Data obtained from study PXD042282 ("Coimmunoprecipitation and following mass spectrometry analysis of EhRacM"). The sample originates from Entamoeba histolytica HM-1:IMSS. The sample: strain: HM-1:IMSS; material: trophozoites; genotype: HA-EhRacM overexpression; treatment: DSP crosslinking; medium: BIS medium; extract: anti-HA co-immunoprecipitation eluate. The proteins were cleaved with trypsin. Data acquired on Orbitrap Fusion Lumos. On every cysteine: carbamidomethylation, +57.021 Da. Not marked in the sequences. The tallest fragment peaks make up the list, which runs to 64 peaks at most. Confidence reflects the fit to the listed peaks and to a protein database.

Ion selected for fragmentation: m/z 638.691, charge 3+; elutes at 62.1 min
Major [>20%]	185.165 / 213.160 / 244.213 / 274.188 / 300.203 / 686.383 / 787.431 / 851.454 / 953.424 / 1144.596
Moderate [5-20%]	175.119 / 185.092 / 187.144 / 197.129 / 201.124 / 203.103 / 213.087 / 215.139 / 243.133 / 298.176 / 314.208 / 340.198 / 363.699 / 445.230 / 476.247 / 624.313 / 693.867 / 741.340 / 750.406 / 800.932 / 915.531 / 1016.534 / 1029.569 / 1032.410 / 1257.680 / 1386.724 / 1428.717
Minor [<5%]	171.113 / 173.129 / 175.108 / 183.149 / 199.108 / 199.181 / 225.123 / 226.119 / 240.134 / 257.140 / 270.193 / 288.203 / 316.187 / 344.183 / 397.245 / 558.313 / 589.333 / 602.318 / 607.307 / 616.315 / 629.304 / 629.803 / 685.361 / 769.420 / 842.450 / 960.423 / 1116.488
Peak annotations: internal TP-CO (171.113); internal LS-CO (173.129); internal TT-CO (175.108); y1 (175.119); internal TT-H2O (185.092); a2 (185.165); internal IT-CO (187.144); internal IT-H2O (197.129); internal TP (199.108); internal LS (201.124); internal TT (203.103); b2 (213.160); internal IT (215.139); internal IE-H2O (225.123); internal IE (243.133); y2 (274.188); internal PLS (298.176); b3 (314.208); internal ITT (316.187); internal TIE (344.183); b4-H2O (397.245); internal TTIE (445.230); y4 (476.247); y5 (589.333); y6 (686.383); y12++ (693.867); y13++ (750.406); y7-H2O (769.420); y7 (787.431); y14++ (800.932); y15-H2O++ (842.450); y15++ (851.454); y8 (915.531); y9 (1029.569); y10 (1144.596); y11 (1257.680); y12 (1386.724)
Hits: {"VITTIEIDNKTPLSDVR": "70%", "VLTTIEIDNKTPLSDVR": "30%"}